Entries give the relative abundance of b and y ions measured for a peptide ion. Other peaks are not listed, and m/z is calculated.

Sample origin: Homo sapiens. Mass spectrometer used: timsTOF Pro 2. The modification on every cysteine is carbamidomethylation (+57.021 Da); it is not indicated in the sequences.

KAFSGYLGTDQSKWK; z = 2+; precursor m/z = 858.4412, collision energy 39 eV
333.192 70.5 y2
434.240 57.6 b4
548.319 100.0 y4
654.325 37.9 b6
676.378 85.6 y5
767.409 93.9 b7
824.430 48.5 b8
925.478 7.6 b9
949.474 92.4 y8
1040.505 50.8 b10
1062.558 68.2 y9
1225.621 34.8 y10
1282.643 48.5 y11
1383.690 45.5 b13

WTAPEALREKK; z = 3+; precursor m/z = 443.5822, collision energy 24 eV
485.788 100.0 y8^2
521.306 37.3 y9^2
571.830 62.4 y10^2
673.436 24.4 y5
744.473 19.8 y6
873.515 34.4 y7
970.568 16.9 y8
1054.532 7.1 b9

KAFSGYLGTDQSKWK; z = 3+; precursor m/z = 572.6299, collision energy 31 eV
333.192 8.3 y2
338.692 19.0 y5^2
347.208 8.2 b3
384.208 12.9 b7^2
396.206 30.8 y6^2
434.240 6.9 b4
446.730 29.6 y7^2
461.287 4.8 y3
463.243 12.9 b9^2
475.241 25.8 y8^2
491.261 20.7 b5
520.756 2.3 b10^2
531.783 36.2 y9^2
548.319 36.4 y4
613.314 8.5 y10^2
628.301 1.2 b12^2
641.825 29.5 y11^2
654.325 100.0 b6
676.378 17.8 y5
685.341 22.4 y12^2
692.349 8.8 b13^2
758.875 21.1 y13^2
767.409 20.6 b7
785.388 23.5 b14^2
791.405 56.8 y6
794.394 12.7 y14^2
824.430 13.5 b8
892.452 26.8 y7
925.478 10.1 b9
949.474 38.3 y8
1040.505 5.9 b10
1062.558 21.4 y9
1168.563 9.0 b11
1225.621 5.0 y10
1255.595 8.5 b12
1282.643 2.4 y11
1369.675 4.7 y12
1383.690 5.3 b13

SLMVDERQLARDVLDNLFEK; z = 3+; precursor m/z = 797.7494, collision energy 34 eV
423.224 40.3 y3
650.346 66.9 b11^2
650.351 100.0 y5
871.449 94.2 b15^2
928.470 58.3 b16^2
985.012 69.8 b17^2
1058.546 69.8 b18^2
1123.068 69.0 b19^2
1414.711 36.7 b12

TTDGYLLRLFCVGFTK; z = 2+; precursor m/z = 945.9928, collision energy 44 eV
248.160 100.0 y2
375.151 74.1 b4
395.229 51.2 y3
452.250 86.4 y4
538.214 98.8 b5
551.319 16.1 y5
711.349 72.2 y6
764.383 30.9 b7
858.418 58.6 y7
920.484 61.7 b8
971.502 47.5 y8
1033.568 26.5 b9
1127.603 40.1 y9
1180.636 100.0 b10
1340.667 27.8 b11
1353.771 21.6 y11
1439.735 53.7 b12
1496.757 27.8 b13

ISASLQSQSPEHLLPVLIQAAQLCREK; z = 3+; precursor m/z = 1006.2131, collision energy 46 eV
359.193 100.0 b4
472.277 95.5 b5
600.335 61.3 b6
665.369 76.6 y11^2
687.367 100.0 b7
705.371 67.6 y5
763.430 56.7 y13^2
815.426 95.5 b8
833.430 37.8 y6
900.996 89.2 b17^2
975.504 84.7 y8
1009.564 9.0 y17^2
1021.568 90.1 b19^2
1058.091 95.5 y18^2
1101.607 89.2 y19^2
1103.563 19.8 y9
1165.636 84.7 y20^2
1209.152 72.9 y21^2
1265.612 58.5 b12
1273.181 45.0 y22^2
1329.723 90.1 y23^2
1373.240 80.2 y24^2

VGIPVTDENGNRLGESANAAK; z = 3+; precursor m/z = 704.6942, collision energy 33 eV
270.181 42.3 b3
367.234 43.9 b4
466.302 46.6 b5
508.778 22.9 y10^2
561.299 36.0 y6
565.799 53.0 y11^2
567.350 31.2 b6
651.331 44.3 y13^2
682.377 27.7 b7
715.853 21.7 y14^2
747.363 36.8 y8
773.366 100.0 y15^2
823.890 30.0 y16^2
860.447 20.6 y9
873.424 42.7 y17^2
921.951 88.9 y18^2
978.493 24.5 y19^2
1007.003 34.4 y20^2
1301.656 37.9 y13

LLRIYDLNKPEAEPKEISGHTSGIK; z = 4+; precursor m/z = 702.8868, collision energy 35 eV
317.218 27.3 y3
321.682 42.0 y6^2
383.277 33.0 b3
404.250 29.5 y4
444.271 30.4 b7^2
450.251 43.8 y9^2
496.361 8.5 b4
505.298 21.6 y5
514.772 32.4 y10^2
565.340 28.1 b9^2
578.820 29.0 y11^2
627.346 33.0 y12^2
642.357 16.8 y6
659.424 32.1 b5
678.388 31.2 b11^2
691.867 25.0 y13^2
699.378 48.3 y7
713.906 10.5 b12^2
727.386 41.8 y14^2
774.451 82.7 b6
778.428 21.3 b13^2
786.410 76.7 y8
791.907 35.5 y15^2
826.954 35.2 b14^2
840.434 100.0 y16^2
887.535 67.9 b7
891.001 31.0 b15^2
899.495 51.4 y9
904.481 10.5 y17^2
955.523 35.8 b16^2
1001.578 42.9 b8
1018.045 42.3 y19^2
1028.537 19.0 y10
1084.092 35.5 b19^2
1129.673 25.9 b9
1152.621 11.4 b20^2
1156.632 23.0 y11
1226.726 17.9 b10
1253.685 6.5 y12
1426.805 14.8 b12
1453.765 19.0 y14
1555.848 19.9 b13

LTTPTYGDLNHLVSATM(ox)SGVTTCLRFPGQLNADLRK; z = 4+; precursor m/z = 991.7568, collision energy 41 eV
413.239 70.0 b4
416.298 65.0 y3
607.296 96.7 b11^2
988.475 96.7 b19^2
1014.569 34.2 y9
1319.676 100.0 y24^2
1583.806 8.3 b15

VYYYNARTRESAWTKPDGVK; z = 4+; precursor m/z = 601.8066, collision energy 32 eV
258.145 48.3 y5^2
263.139 41.3 b2
303.203 26.4 y3
418.230 33.8 y4
515.282 29.9 y5
594.301 60.7 b9^2
643.377 55.2 y6
737.857 100.0 b12^2
744.425 48.3 y7
830.897 74.6 b13^2
881.421 51.2 b14^2
908.477 44.8 y16^2
930.504 22.9 y8
945.468 26.4 b15^2
1051.508 55.2 b17^2
1080.019 32.8 b18^2
1088.573 18.4 y10

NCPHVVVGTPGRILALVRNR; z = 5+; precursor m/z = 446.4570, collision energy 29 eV
275.081 19.3 b2
421.272 70.2 y7^2
509.193 68.4 b4
544.331 31.6 y4
555.865 84.2 y9^2
584.375 100.0 y10^2
608.261 29.8 b5
632.902 24.6 y11^2
683.425 66.7 y12^2
711.936 78.1 y13^2
728.453 74.6 y6
761.470 83.3 y14^2
811.005 17.5 y15^2
860.539 80.7 y16^2
954.621 50.0 y8

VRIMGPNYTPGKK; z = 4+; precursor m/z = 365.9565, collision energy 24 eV
275.208 99.1 y2
369.261 51.3 b3
429.282 9.7 y4
452.748 89.4 y8^2
500.301 100.0 b4
530.330 53.1 y5
557.323 63.7 b5
693.393 52.2 y6
807.436 60.2 y7